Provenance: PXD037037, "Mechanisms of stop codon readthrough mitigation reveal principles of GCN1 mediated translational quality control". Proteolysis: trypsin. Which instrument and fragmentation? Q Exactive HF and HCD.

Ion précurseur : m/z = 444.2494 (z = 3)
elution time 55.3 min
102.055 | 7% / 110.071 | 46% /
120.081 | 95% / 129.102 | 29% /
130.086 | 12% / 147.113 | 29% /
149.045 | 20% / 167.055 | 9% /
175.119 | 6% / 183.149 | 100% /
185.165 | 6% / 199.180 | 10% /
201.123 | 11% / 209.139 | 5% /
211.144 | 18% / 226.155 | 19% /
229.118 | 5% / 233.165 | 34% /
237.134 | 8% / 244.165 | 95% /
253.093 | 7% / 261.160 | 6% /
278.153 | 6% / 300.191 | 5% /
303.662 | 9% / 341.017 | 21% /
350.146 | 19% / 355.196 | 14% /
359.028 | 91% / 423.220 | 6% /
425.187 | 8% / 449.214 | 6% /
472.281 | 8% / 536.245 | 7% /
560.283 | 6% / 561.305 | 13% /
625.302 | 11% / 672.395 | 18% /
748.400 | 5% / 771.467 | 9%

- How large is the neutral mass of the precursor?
  The expression (m/z − 1.00728) × 3 evaluates to 1329.726 Da.

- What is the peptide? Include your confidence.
  1) PLPDHVSIVEPK: firm

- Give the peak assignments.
  147.11 [y1], 244.17 [y2], 472.28 [y4], 672.40 [y6], 771.47 [y7], 211.14 [b2], 423.22 [b4], 560.28 [b5], 129.10 [y1-H2O], 130.09 [y1-NH3], 226.16 [y2-H2O], 355.20 [y3-H2O], 183.15 [a2], 201.12 [int SI], 209.14 [int HV-CO], 229.12 [int VE], 237.13 [int HV], 253.09 [int DH], 300.19 [int VSI], 350.15 [int PDH], 449.21 [int PDHV], 536.25 [int PDHVS], 102.06 [imm(E)], 110.07 [imm(H)]

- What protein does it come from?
  Small ribosomal subunit protein uS3 (RPS3, P23396, Homo sapiens), residues 203 to 214.

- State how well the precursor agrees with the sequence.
  The calculated m/z equals 444.2504; accordingly, the error equals -2.2 ppm.

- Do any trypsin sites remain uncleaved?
  None.